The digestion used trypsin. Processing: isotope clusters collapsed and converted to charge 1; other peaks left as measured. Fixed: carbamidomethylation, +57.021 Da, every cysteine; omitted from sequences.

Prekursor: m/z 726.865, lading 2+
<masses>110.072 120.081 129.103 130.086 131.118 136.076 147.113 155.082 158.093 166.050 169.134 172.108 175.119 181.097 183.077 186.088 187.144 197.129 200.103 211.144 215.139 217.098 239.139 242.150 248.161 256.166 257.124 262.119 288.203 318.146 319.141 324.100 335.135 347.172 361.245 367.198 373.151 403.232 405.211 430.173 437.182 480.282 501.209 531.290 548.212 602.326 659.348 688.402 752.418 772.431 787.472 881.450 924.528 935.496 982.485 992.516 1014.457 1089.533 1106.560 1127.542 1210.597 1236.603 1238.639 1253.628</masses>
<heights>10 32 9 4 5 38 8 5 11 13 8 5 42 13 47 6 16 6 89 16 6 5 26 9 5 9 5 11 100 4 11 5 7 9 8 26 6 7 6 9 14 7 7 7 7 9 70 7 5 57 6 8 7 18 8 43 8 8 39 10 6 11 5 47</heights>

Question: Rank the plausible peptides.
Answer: AQFNGYLGAQDLR, very high, 99%

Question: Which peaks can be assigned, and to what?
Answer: 120.08 is imm(F), 136.08 is imm(Y), 158.09 is y1-NH3, 172.11 is a2, 175.12 is y1, 183.08 is b2-NH3, 200.10 is b2, 242.15 is int. LGA, 257.12 is int. GAQ, 262.12 is int. FN, 288.20 is y2, 319.14 is int. FNG, 335.14 is int. NGY, 347.17 is b3, 403.23 is y3, 405.21 is int. YLGA, 501.21 is b5-NH3, 531.29 is y4, 602.33 is y5, 659.35 is y6, 772.43 is y7, 935.50 is y8, 992.52 is y9, 1089.53 is y10-NH3, 1106.56 is y10, 1236.60 is y11-NH3, 1253.63 is y11

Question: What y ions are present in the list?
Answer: y1, y2, y3, y4, y5, y6, y7, y8, y9, y10 and y11.

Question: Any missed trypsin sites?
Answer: Count: 0.

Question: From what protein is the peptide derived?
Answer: SFRICE_035636 (SFRICE_035636, A0A2H1W109, Spodoptera frugiperda), residues 296 to 308; the same sequence is also encoded elsewhere (other genes: 1).